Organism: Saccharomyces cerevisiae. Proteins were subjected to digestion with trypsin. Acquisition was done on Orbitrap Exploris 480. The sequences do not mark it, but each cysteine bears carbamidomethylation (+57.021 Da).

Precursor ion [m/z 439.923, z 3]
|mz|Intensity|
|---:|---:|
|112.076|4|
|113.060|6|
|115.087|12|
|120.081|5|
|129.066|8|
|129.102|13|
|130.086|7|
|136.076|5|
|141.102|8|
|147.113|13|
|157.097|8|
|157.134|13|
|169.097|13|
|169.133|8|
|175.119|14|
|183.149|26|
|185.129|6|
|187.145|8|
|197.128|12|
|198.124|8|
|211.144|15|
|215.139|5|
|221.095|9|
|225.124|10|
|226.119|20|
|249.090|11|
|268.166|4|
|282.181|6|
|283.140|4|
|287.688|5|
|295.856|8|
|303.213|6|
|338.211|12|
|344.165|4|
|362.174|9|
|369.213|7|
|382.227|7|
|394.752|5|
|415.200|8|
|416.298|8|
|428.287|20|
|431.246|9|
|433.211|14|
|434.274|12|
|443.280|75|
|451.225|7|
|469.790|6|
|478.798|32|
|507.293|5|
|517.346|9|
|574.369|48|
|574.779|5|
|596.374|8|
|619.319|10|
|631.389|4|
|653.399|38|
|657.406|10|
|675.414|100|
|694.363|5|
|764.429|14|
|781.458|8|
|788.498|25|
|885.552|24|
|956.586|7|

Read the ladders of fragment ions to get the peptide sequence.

The precursor is at m/z 439.923, its charge is 3+, and its neutral mass is 1316.747 Da.

y series, read from the C-terminus, starting from water plus a proton (19.018):
y1 175.119: +156.101 = R
y2 303.213: +128.094 = K
y3 416.298: +113.085 = L/I
y4 517.346: +101.048 = T
y5 574.369: +57.023 = G
y6 675.414: +101.045 = T
y7 788.498: +113.084 = L/I
y8 885.552: +97.054 = P
y9 956.586: +71.034 = A
From the last y ion up to MH+: 361.17 = an open gap

In the b series, reading runs from the N-terminus and begins at a proton (1.007):
b2 249.090: +248.083 = possibly M(+15.99) + T (order not shown)
b3 362.174: +113.084 = L/I
b4 433.211: +71.037 = A

That gives (248.083 Da)LAPLTGTLKR; these steps do not settle the rest. I and L are not distinguished.

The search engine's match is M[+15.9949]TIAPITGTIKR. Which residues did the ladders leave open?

- M[+15.9949]T: calculated 248.083, observed 248.083
The whole peptide comes to 1316.749 Da, against 1316.747 measured.

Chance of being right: 0.99
Annotated peaks:
mz,ion
675.41,y6
443.28,y8^2
574.37,y5
478.80,y9^2
183.15,internal-PI-CO
788.50,y7
885.55,y8
211.14,internal-PI
433.21,b4
175.12,y1
169.10,internal-AP
157.13,internal-IA-CO
434.27,y8-H2O^2
338.21,y6^2
197.13,internal-TI-H2O
249.09,b2
657.41,y6-H2O
221.10,a2
517.35,y4
362.17,b3
187.15,internal-TI-CO
141.10,internal-AP-CO
415.20,b4-H2O
416.30,y3
369.21,b4-CH4SO
956.59,y9
185.13,internal-IA
282.18,internal-IAP
469.79,y9-H2O^2
303.21,y2
215.14,internal-TI
394.75,y7^2
287.69,y5^2
344.17,b3-H2O